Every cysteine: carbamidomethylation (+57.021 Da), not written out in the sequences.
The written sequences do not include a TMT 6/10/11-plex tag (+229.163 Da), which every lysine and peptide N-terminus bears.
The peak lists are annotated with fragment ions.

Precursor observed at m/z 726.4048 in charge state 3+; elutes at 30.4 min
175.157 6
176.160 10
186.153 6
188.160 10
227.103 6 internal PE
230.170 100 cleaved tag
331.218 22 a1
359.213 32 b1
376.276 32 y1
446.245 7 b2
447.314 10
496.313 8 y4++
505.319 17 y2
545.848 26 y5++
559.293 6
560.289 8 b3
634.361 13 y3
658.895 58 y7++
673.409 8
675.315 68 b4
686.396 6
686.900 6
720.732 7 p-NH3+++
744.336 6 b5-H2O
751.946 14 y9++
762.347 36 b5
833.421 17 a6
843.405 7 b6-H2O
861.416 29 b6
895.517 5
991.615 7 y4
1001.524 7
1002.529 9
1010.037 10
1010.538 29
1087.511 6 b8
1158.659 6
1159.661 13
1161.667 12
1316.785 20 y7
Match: ESNDSVPEVKEEK
Match probability: 0.99
Formula: C85[13C]12H160N19[15N]3O33 | Mass error: +4.3 ppm | Share of listed intensity explained: 78% | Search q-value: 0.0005 | Protein: Hydroxysteroid dehydrogenase-like protein 2 (Hsdl2, Q2TPA8) | Position in protein: 286-298 | Species: Mus musculus | Neutral mass: 2176.193 Da | Stretches of unproven order: P7-E8

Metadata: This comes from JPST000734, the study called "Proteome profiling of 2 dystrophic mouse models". The biological source of the sample is Mus musculus. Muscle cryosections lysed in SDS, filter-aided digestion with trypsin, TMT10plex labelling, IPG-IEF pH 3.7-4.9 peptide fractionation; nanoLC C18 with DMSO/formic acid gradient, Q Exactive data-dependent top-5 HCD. Sample details: strain: C57BL/6 background; material: tibialis anterior muscle; health: mixed: healthy and Duchenne muscular dystrophy models; time: 16 weeks of age; multiplexed genotypes: wild type, mdx, mdx52 (3 mice each); fraction: IEF fraction 34. The proteins had been digested by trypsin. Fragmentation by HCD; spectra measured on Q Exactive.